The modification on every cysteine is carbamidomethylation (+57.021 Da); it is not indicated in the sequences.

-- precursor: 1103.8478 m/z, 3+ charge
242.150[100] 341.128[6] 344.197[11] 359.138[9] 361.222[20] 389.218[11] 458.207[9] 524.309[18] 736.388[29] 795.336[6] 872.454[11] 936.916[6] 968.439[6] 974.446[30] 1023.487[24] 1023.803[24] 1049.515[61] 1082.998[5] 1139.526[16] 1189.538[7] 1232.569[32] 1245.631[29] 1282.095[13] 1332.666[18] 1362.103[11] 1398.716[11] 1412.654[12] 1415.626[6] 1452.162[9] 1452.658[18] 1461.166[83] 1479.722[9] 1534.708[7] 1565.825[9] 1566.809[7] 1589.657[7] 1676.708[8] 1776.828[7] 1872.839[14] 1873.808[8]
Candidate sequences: {"GIAFPTCVSVNNCICHFSPVPSEPDYTLK": "secure, 99%"}
Mods: only the fixed ones
Elemental formula: C146H221N37O45S3
Calculated mass: 3308.5304 Da
Precursor mass error: -2.7 ppm
Bond coverage: 14 of 28
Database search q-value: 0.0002
Protein's organism: Psylliodes chrysocephalus
Observed mass: 3308.522 Da
Order not fixed by the main ion series: G1-A3, S9-V10, N11-I14, C15-H16, P19-V20, P21-E23, P24-D25, Y26-K29
Identified fragments: y4 (524.309); y6 (736.388); y9 (1049.515); y11 (1245.631); y12 (1332.666); y13 (1479.722); y15 (1776.828); y19(2+) (1139.526); y21(2+) (1232.569); y22(2+) (1282.095); y23(2+) (1362.103); y24(2+) (1412.654); y25(2+) (1461.166); y26(2+) (1534.708); b3 (242.150); b4 (389.218); y25-H2O(2+) (1452.162); y25-NH3(2+) (1452.658); b15-NH3 (1676.708); a4 (361.222); internal PTC-H2O (341.128); internal PTC (359.138); internal PTCV (458.207)

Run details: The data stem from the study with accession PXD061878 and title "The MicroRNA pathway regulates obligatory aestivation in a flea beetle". The sample material stems from Psylliodes chrysocephalus. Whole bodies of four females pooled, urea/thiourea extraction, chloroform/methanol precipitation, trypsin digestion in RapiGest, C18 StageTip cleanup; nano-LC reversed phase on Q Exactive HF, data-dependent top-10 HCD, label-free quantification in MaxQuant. Experimental condition: material: whole body, adult females (pool of 4). The proteins were cleaved with trypsin. MS2 fragmentation method: HCD.